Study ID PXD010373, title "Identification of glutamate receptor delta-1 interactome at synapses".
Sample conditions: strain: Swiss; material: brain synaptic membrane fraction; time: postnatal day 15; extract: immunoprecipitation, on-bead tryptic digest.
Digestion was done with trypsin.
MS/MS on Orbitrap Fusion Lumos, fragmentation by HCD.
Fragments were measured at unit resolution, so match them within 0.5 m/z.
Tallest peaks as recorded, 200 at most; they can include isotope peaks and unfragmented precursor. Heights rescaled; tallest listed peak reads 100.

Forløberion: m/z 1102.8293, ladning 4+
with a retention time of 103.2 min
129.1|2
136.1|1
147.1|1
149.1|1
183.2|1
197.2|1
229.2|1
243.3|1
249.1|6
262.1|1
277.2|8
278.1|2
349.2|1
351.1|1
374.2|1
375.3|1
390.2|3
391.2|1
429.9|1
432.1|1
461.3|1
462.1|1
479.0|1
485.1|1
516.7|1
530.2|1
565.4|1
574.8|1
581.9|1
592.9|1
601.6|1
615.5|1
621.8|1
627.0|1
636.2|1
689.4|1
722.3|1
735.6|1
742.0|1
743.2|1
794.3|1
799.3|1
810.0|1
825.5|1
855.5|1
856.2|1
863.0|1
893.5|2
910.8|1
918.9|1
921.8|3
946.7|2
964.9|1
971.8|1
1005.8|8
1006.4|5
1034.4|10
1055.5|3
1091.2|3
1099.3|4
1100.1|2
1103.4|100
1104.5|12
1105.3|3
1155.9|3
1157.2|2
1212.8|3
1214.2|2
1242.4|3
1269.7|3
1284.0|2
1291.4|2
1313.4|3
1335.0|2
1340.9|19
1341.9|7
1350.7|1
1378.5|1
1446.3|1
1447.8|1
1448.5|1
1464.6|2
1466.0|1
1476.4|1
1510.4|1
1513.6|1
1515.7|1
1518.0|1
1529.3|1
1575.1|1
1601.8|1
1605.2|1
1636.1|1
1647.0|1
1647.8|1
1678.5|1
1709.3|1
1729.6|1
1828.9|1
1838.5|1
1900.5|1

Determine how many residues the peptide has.
Number of residues: 39.

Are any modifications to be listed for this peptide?
None.

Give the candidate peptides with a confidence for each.
YLLPSLEKELFLAEHSDLEEGGLDLNVSLKPVSFYISDK
Est. probability: 98%
Other possibilities: -

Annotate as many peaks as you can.
147.1 y1
262.1 y2
349.2 y3
1055.5 y9
742.0 y13^2
855.5 y15^2
1091.2 y20^2
1269.7 y23^2
1313.4 y24^2
921.8 y25^3
1446.3 y26^2
277.2 b2
390.2 b3
1518.0 b13
1647.0 b14
129.1 y1-18
249.1 a2
391.2 b3 isotope

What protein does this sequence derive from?
Caspase activity and apoptosis inhibitor 1 (Caap1, Q8VDY9), residues 85 to 123.

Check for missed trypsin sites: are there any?
Uncut after K8; total 1.

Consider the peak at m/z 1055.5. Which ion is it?
m/z: 1055.5 | Ion: y9 | Description: the last 9 residues (PVSFYISDK), charge 1+

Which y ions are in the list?
y1, y2, y3, y9, y13, y15, y20, y23, y24, y25 and y26.